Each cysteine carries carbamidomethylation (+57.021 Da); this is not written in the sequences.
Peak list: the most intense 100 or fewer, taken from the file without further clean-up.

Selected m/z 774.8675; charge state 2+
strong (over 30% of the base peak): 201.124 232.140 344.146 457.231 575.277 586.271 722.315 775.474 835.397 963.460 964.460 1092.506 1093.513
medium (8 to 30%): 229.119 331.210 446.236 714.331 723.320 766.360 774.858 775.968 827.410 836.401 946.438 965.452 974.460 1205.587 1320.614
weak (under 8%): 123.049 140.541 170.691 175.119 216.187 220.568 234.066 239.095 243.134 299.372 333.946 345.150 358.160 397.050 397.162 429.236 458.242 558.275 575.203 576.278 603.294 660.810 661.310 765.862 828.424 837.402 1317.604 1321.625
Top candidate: DLDLEQLM(ox)EDVGR
Posterior probability: 99%
Elemental formula: C63H105N17O26S
Calculated monoisotopic mass: 1547.7137 Da
Protein match: Zinc finger CW-type PWWP domain protein 1 (ZCWPW1, Q9H0M4)
Residues: 611-623
Residues the ladder does not order: D1-L2
Assigned peaks:
175.119,y1
232.140,y2
331.210,y3
446.236,y4
575.277,y5
722.315,y6
835.397,y7
963.460,y8
1092.506,y9
1205.587,y10
603.294,y10^2
1320.614,y11
660.810,y11^2
229.119,b2
344.146,b3
457.231,b4
586.271,b5
714.331,b6
827.410,b7
974.460,b8
1317.604,b11
946.438,y8-NH3
201.124,a2
429.236,a4
558.275,a5
765.862,parent-H2O^2
766.360,parent-NH3^2
243.134,int LE
358.160,int DLE
345.150,b3 13C
576.278,y5 13C
661.310,y11^2 13C
723.320,y6 13C
836.401,y7 13C
837.402,y7 13C2
964.460,y8 13C
1093.513,y9 13C
1321.625,y11 13C

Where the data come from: Sampled organism(s): Homo sapiens. Peptide fragmentation: HCD.